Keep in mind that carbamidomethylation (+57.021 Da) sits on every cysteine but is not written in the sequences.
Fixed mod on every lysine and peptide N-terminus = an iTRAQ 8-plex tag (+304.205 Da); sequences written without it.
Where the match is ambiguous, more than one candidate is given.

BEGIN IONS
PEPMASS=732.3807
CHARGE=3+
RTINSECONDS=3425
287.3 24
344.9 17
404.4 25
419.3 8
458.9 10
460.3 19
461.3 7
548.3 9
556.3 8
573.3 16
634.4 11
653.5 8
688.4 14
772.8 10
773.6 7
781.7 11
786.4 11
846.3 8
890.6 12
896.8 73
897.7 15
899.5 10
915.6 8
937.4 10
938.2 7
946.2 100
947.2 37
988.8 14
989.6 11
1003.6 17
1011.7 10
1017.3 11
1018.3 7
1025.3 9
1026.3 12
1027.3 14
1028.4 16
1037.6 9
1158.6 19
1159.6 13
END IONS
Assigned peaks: [(573.3, "y4"), (287.3, "y4++"), (688.4, "y5 +D"), (344.9, "y5++"), (458.9, "y7++ +LD"), (1158.6, "y9 +IE"), (653.5, "y10++ +F"), (781.7, "y12++ +QQ"), (846.3, "y13++ +E"), (896.8, "y14++ +T"), (404.4, "b1 +V"), (634.4, "b3 +TE"), (890.6, "b5 +QQ"), (1037.6, "b6 +F"), (556.3, "y4-NH3"), (786.4, "y6-NH3"), (1159.6, "y9 isotope")]
Top hit: VTEQQFIELDDNRQR - confident
Theoretical neutral mass: 2194.1285 Da
Matched intensity: 44%
Bond coverage: 8 of 14
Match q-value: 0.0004
Protein: Structural maintenance of chromosomes protein 5 (Smc5, A0ABK0LTW9)
Neutral mass: 2194.120 Da
Residues the ladder does not order: I7-E8, L9-D10, N12-R15

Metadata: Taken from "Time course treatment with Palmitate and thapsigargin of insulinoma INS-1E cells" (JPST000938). The sample is from Rattus rattus. Experimental condition: material: INS-1E insulinoma cells; strain: INS-1E. For digestion, trypsin was used. Acquisition details: instrument LTQ Orbitrap Velos, fragmentation CID. Low-resolution MS/MS; allow 0.5 m/z on fragment masses.